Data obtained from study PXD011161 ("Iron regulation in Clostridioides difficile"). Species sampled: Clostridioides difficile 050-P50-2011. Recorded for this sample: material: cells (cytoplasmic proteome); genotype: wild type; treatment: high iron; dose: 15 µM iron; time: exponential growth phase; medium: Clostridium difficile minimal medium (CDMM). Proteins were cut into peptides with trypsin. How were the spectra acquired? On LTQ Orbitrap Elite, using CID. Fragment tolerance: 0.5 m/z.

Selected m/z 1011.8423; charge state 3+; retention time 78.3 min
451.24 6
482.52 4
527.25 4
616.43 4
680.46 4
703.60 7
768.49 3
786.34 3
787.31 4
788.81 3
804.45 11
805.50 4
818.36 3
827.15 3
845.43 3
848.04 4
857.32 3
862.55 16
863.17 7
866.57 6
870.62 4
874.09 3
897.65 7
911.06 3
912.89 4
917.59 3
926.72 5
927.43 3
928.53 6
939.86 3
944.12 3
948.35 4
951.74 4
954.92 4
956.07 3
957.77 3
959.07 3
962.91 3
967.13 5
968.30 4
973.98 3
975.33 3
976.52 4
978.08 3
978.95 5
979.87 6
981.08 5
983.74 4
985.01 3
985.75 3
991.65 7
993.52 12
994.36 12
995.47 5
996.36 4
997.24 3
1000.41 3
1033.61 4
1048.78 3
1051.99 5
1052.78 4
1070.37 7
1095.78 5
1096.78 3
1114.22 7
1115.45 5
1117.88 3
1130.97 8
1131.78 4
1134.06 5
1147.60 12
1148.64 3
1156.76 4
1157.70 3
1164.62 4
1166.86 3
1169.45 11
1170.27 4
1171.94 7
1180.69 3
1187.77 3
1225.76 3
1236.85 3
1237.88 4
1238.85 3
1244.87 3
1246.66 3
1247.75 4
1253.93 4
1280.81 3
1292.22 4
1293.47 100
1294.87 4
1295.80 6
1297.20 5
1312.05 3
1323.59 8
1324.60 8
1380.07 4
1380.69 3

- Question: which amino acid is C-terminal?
  Lysine, i.e. K.

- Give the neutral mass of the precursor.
  First m/z − 1.00728, then × 3: 3032.505 Da.

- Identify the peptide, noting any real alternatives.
  EGNIIGIAEGNLLSAGDYVDEVTSNLIEK
Confidence: 99%

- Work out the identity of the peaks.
  616.43 = y5, 703.60 = y6, 768.49 = b8, 804.45 = y7, 805.50 = y7 M+1, 897.65 = b9, 1147.60 = y10, 1148.64 = y10 M+1, 1169.45 = y22²⁺, 1246.66 = y11, 1294.87 = b13, 1323.59 = b26²⁺

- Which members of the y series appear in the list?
  y5, y6, y7, y10, y11 and y22.

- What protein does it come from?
  DAK2 domain-containing protein (KRQ00_000835, A0A9P3WSS9), residues 464 to 492; the same sequence is also encoded elsewhere (other genes: 3).

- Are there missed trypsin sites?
  Missed cleavages: none.

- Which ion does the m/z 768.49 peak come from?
  Assignment for m/z 768.49: b8, i.e. the first 8 residues (EGNIIGIA), charge 1+.